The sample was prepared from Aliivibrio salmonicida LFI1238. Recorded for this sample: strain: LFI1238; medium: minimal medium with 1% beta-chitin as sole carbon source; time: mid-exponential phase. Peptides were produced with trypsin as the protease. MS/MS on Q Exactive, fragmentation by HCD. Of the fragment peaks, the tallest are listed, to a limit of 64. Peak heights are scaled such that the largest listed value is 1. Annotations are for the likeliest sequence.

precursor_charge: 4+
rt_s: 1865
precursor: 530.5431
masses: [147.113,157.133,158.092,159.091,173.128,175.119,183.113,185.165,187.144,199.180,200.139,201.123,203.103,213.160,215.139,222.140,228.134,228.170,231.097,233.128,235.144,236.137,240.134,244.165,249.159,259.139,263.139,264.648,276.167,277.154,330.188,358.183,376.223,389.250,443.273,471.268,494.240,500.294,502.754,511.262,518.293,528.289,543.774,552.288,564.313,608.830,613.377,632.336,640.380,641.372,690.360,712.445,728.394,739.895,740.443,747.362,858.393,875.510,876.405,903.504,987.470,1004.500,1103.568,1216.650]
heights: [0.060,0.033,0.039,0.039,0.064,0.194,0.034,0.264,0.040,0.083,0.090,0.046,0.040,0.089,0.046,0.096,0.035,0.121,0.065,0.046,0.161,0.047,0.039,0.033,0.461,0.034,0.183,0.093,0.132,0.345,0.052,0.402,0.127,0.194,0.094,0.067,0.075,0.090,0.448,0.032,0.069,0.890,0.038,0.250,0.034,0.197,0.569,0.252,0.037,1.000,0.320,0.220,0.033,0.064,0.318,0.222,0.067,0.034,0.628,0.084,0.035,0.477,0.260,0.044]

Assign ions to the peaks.
y1 at 175.119, y2 at 276.167, y3 at 389.250, y4 at 518.293, y5 at 632.336, y6 at 747.362, y7 at 876.405, y8 at 1004.500, y8++ at 502.754, y9 at 1103.568, y9++ at 552.288, y10 at 1216.650, y10++ at 608.830, y11++ at 690.360, y12++ at 739.895, b3 at 358.183, b4 at 471.268, b4++ at 236.137, b5 at 528.289, b5++ at 264.648, b6 at 641.372, b7 at 740.443, b8 at 903.504, y1-NH3 at 158.092, y2-NH3 at 259.139, y7-H2O at 858.393, y8-NH3 at 987.470, y8-NH3++ at 494.240, y9-NH3++ at 543.774, b5-NH3 at 511.262, b11-H2O++ at 613.377, a3 at 330.188, a4 at 443.273, a5 at 500.294, a7 at 712.445, a8 at 875.510, internal-LV-CO at 185.165, internal-LT-CO at 187.144, internal-NI-CO at 200.139, internal-LV at 213.160, internal-LT at 215.139, internal-NI at 228.134, internal-VK at 228.170, internal-VY-CO at 235.144, internal-YL-CO at 249.159, internal-VY at 263.139, internal-YL at 277.154, internal-LVY at 376.223

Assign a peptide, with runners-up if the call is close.
RSNIGLVYLVKEDNELTR (confidence 99%)

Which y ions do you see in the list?
y1, y2, y3, y4, y5, y6, y7, y8, y9, y10, y11 and y12.

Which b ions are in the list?
b3, b4, b5, b6, b7 and b8.

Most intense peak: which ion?
m/z 641.372 is b6: the first 6 residues (RSNIGL), charge 1+.

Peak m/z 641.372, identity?
The ion b6 accounts for m/z 641.372: the first 6 residues (RSNIGL), charge 1+.